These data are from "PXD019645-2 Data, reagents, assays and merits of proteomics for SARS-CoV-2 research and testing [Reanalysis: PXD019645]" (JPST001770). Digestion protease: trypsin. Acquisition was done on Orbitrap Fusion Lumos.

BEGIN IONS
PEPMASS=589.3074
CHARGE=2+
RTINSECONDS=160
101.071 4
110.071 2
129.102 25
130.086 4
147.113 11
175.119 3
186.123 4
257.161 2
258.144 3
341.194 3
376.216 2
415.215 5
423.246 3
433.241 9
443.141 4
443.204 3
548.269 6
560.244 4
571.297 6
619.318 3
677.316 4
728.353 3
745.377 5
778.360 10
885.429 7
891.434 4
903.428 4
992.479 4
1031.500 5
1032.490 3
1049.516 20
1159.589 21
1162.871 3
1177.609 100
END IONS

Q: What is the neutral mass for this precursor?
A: (m/z − 1.00728) × 2 = 1176.600 Da.

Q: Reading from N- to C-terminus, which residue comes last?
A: K, lysine.

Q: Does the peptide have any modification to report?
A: No, there is none to report.

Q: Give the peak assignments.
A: 147.11 is y1 | 376.22 is y3 | 433.24 is y4 | 548.27 is y5 | 677.32 is y6 | 778.36 is y7 | 891.43 is y8 | 992.48 is y9 | 1049.52 is y10 | 186.12 is b2 | 745.38 is b7 | 903.43 is b9 | 1031.50 is b10 | 129.10 is y1-H2O | 130.09 is y1-NH3 | 257.16 is y2-H2O | 258.14 is y2-NH3 | 1032.49 is y10-NH3 | 728.35 is b7-NH3 | 885.43 is b9-H2O | 1177.61 is parent | 101.07 is imm(Q)

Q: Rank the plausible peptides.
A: KGTLTEDGTQK 0.99

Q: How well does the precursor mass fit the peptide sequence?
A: That is an error of +1.4 ppm, since the calculated m/z is 589.3066.